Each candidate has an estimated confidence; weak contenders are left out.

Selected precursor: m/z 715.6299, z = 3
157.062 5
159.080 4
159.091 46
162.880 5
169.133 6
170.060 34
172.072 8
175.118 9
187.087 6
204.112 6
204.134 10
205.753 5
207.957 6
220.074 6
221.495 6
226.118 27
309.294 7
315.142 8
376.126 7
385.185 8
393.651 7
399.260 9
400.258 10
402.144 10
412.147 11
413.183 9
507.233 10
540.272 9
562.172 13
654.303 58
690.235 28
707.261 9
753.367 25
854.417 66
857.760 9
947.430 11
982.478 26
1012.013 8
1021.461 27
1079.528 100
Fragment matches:
175.118  y1 +R
507.233  y4 +C[Carbamidomethyl]TA
654.303  y5 +F
753.367  y6 +V
854.417  y7 +T
982.478  y8 +Q
1079.528  y9 +P
540.272  y9++
402.144  b4
562.172  b5 +C[Carbamidomethyl]
690.235  b6 +Q
226.118  QP internal
376.126  QC[Carbamidomethyl]S internal
Possible identities:
* C[Carbamidomethyl]PSGC[Carbamidomethyl]QC[Carbamidomethyl]SQPQTVFC[Carbamidomethyl]TAR with an M+1 precursor (0.90)
Modified residues: carbamidomethylation on C1, carbamidomethylation on C5, carbamidomethylation on C7 and carbamidomethylation on C15; Elemental formula: C84H134N28O30S4; Calculated mass: 2142.8704 Da; Matched intensity: 58%; Backbone bonds with an ion: 10 of 17; Precursor neutral mass: 2143.868 Da (M+1 peak)

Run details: The biological source of the sample is Homo sapiens. Fragmented by HCD.